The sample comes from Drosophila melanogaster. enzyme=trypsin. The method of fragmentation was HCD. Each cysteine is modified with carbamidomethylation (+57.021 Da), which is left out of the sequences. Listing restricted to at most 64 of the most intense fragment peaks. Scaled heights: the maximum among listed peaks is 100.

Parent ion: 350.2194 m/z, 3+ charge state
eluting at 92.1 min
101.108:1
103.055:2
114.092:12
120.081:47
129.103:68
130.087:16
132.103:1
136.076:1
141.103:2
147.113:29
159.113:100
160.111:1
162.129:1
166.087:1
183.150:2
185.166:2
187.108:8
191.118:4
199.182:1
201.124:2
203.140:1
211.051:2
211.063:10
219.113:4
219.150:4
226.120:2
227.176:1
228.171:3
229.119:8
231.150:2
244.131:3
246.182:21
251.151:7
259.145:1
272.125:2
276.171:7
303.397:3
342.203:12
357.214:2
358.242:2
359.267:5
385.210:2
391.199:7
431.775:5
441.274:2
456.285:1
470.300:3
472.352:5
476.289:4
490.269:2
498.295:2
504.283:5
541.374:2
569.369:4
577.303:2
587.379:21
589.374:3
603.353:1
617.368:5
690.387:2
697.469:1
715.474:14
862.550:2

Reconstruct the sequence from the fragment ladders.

Precursor neutral mass is 1047.636 Da (m/z 350.2194, charge state 3+).

Reading from the C-terminal end, the y series starts at water plus a proton (19.018):
y1 147.113: +128.095 = K
y2 246.182: +99.069 = V
y3 359.267: +113.085 = L/I
y4 472.352: +113.085 = L/I
y5 587.379: +115.027 = D
y6 715.474: +128.095 = K
y7 862.550: +147.076 = F
From the last y ion to the whole peptide (MH+): 186.09 = a gap, perhaps W, or S + V

b series, read from the N-terminus, beginning at a proton (1.007):
b2 187.108: +186.101 = a gap, perhaps S + V
b 577.303: +390.195 = a stretch that the mass alone does not identify
b 690.387: +113.084 = L/I
Last b ion to whole peptide (MH+, less water): 340.25 = a stretch that the mass alone does not identify

What the steps support is [gap 186.101]FKDLLVK; they leave the rest open. I and L are not distinguished.

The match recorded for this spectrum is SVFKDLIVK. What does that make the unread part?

The gap of 186.101 is SV, calculated 186.100.
The whole peptide comes to 1047.633 Da, against 1047.636 measured.

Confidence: firm
Assigned peaks:
ion	m/z
imm. K	101.108
imm. F	120.081
y1-H2O	129.103
y1-NH3	130.087
y1	147.113
a2	159.113
b2	187.108
int(LI-CO)	199.182
int(DL-CO)	201.124
int(LI)	227.176
y2-H2O	228.171
int(DL)	229.119
int(KD)	244.131
y2	246.182
int(FK)	276.171
int(DLI)	342.203
int(KDL)	357.214
y6++	358.242
y3	359.267
int(FKD)	391.199
y7++	431.775
int(DLIV)	441.274
int(KDLI)	470.300
y4	472.352
int(VFKD)	490.269
int(FKDL)	504.283
y5-H2O	569.369
b5	577.303
y5	587.379
b6	690.387
y6-H2O	697.469
y6	715.474
y7	862.550